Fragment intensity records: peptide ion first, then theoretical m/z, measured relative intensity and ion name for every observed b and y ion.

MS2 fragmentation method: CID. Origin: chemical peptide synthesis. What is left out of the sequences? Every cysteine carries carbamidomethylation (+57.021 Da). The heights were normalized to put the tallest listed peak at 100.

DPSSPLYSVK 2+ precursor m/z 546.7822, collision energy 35
213.087 17 b2
246.181 2 y2
300.119 13 b3
333.213 13 y3
353.710 18 y6^2
387.151 16 b4
440.742 6 y8^2
489.269 21 y9^2
496.277 7 y4
597.288 3 b6
609.361 3 y5
706.413 100 y6
760.351 10 b7
793.445 37 y7
847.383 2 b8
880.477 38 y8
946.452 4 b9

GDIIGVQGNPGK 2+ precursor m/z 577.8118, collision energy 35
204.134 2 y2
286.140 26 b3
301.187 49 y3
399.224 25 b4
415.230 10 y4
435.246 22 y9^2
456.245 11 b5
472.251 41 y5
491.788 12 y10^2
549.301 4 y11^2
555.314 39 b6
600.310 45 y6
683.372 22 b7
699.378 17 y7
740.394 9 b8
756.400 100 y8
854.437 44 b9
869.484 20 y9
951.489 3 b10
1008.511 5 b11

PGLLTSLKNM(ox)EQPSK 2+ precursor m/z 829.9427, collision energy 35
234.145 2 y2
268.166 21 b3
331.198 61 y3
381.250 12 b4
405.758 2 b8^2
425.192 5 y7^2
459.256 18 y4
462.779 5 b9^2
482.297 12 b5
489.240 9 y8^2
536.297 4 b10^2
545.782 4 y9^2
569.329 9 b6
588.299 9 y5
589.298 4 y10^2
639.822 5 y11^2
664.848 43 b12^2
682.413 25 b7
696.364 25 y12^2
713.374 12 b13^2
735.334 12 y6
752.906 7 y13^2
756.890 21 b14^2
781.416 18 y14^2
810.508 25 b8
849.377 39 y7
924.551 4 b9
977.472 45 y8
1071.587 7 b10
1090.556 20 y9
1177.588 36 y10
1200.629 50 b11
1278.636 38 y11
1328.688 100 b12
1391.720 7 y12
1425.741 2 b13
1512.773 4 b14

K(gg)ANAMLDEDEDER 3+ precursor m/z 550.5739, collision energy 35
175.119 6 y1
274.619 2 y4^2
304.162 33 y2
314.182 5 b2
315.655 10 b5^2
332.133 8 y5^2
372.197 48 b6^2
396.654 17 y6^2
419.188 36 y3
428.225 5 b3
429.711 53 b7^2
454.167 80 y7^2
494.232 71 b8^2
499.262 22 b4
510.709 66 y8^2
576.230 10 y9^2
611.748 8 y10^2
616.267 22 b10^2
630.303 97 b5
663.258 100 y5
668.770 6 y11^2
673.780 19 b11^2
738.301 7 b12^2
743.387 58 b6
792.301 35 y6
858.414 20 b7
907.328 55 y7
987.456 3 b8
1020.412 10 y8

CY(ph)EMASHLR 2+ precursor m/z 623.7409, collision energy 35
288.203 23 y2
357.689 2 y6^2
404.068 30 b2
422.211 2 y7^2
425.262 40 y3
480.143 2 b7^2
512.294 100 y4
533.110 58 b3
543.726 10 y8^2
583.331 97 y5
664.151 24 b4
714.372 47 y6
735.188 19 b5
822.220 5 b6
843.414 54 y7
959.279 7 b7
1072.363 20 b8
1086.444 2 y8

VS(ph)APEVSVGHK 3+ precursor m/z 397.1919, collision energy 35
147.113 6 y1
171.100 3 y3^2
220.634 12 y4^2
264.150 63 y5^2
267.074 14 b2
284.172 12 y2
313.685 100 y6^2
338.111 9 b3
341.193 80 y3
378.206 28 y7^2
426.732 93 y8^2
435.164 1 b4
440.262 44 y4
462.251 72 y9^2
522.232 7 b10^2
527.294 95 y5
545.750 59 y10^2
564.207 64 b5
626.362 11 y6
663.275 7 b6
750.307 2 b7
755.405 4 y7
852.457 4 y8